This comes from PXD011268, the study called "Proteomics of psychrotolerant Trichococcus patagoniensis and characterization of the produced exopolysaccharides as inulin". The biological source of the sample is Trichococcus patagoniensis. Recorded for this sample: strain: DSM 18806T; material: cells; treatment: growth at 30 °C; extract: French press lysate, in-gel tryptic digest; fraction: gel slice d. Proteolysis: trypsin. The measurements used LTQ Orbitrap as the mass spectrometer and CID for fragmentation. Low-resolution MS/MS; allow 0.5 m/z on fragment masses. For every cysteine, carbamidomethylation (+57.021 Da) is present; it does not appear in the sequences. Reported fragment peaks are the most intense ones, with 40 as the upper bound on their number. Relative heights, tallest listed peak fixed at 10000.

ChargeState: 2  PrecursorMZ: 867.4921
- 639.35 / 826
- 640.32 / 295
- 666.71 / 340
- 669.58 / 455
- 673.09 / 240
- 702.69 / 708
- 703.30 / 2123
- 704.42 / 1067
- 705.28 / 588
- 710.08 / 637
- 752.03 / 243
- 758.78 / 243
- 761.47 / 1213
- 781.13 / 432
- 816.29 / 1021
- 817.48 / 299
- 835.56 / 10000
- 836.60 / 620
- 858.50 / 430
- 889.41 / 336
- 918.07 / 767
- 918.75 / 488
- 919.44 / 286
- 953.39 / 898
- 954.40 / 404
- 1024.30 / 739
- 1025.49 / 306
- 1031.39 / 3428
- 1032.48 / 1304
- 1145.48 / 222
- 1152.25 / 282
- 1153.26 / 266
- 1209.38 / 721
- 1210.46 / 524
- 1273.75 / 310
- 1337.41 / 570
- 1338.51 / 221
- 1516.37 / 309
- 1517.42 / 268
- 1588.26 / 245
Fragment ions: y_7 703.30, y_8 +L 816.29, y_9 +H 953.39, y_10 +A 1024.30, y_13 +GGA 1209.38, y_15 +GA 1337.41, y_17(2+) +IA 761.47, b_8 639.35, b_9 +A 710.08, b_10 +A 781.13, b_12 +HL 1031.39, p-H2O(2+) 858.50, b_8 M+1 640.32, y_7 M+1 704.42, y_8 M+1 817.48, y_9 M+1 954.40, y_10 M+1 1025.49, b_12 M+1 1032.48, y_13 M+1 1210.46, y_15 M+1 1338.51
Potential peptides:
  VIIAGAGGAAHLPGM[+15.9949]IAAK, probability 99%
Modified residues: oxidation on M15 | Formula: C77H132N22O21S | Intensity explained: 50% | Protein match: N5-carboxyaminoimidazole ribonucleotide mutase (purE, A0A2T5IIJ6) | Location: 60-78 | Taxon: Trichococcus patagoniensis | Precursor neutral mass: 1732.970 Da